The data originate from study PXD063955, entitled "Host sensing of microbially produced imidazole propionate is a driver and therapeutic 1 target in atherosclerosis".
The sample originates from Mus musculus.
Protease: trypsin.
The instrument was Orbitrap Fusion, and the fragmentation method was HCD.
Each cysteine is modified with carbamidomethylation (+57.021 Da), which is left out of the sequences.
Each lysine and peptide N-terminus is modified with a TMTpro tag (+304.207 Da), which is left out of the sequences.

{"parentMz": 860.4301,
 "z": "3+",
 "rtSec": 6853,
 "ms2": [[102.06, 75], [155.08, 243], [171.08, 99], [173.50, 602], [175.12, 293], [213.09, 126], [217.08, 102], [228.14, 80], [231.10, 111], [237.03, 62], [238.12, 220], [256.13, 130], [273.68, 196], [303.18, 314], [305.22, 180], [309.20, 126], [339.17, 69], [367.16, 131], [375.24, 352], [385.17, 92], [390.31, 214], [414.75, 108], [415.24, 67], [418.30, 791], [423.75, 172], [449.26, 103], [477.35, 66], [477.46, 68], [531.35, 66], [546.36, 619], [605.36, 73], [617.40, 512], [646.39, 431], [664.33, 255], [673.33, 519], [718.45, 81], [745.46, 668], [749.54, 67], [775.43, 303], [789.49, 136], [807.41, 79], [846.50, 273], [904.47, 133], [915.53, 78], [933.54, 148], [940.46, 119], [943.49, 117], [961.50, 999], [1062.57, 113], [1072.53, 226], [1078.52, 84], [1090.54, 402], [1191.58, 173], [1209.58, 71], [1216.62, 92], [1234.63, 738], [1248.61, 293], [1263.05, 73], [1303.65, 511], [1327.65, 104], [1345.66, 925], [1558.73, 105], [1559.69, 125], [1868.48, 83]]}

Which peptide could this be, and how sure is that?
LQAQTSEGDPGTEGEEGTITVR
Reliability: almost certain
Next best: -

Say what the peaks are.
imm. E at 102.06, PG internal at 155.08, y1 at 175.12, DP internal at 213.09, SE internal at 217.08, TE internal at 231.10, PGT-H2O internal at 238.12, PGT internal at 256.13, whole tag at 305.22, y3 at 375.24, PGTE internal at 385.17, a1 at 390.31, b1 at 418.30, b2 at 546.36, b3 at 617.40, y6 at 646.39, y13-H2O^2 at 664.33, y13^2 at 673.33, b4 at 745.46, y7 at 775.43, b5 at 846.50, y8 at 904.47, b6-H2O at 915.53, b6 at 933.54, y9-H2O at 943.49, y9 at 961.50, b7 at 1062.57, y10-H2O at 1072.53, y10 at 1090.54, y11 at 1191.58, b9-H2O at 1216.62, b9 at 1234.63, y12 at 1248.61, y13-H2O at 1327.65, y13 at 1345.66

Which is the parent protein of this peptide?
7SK snRNA methylphosphate capping enzyme (Mepce, Q8K3A9), residues 474 to 495.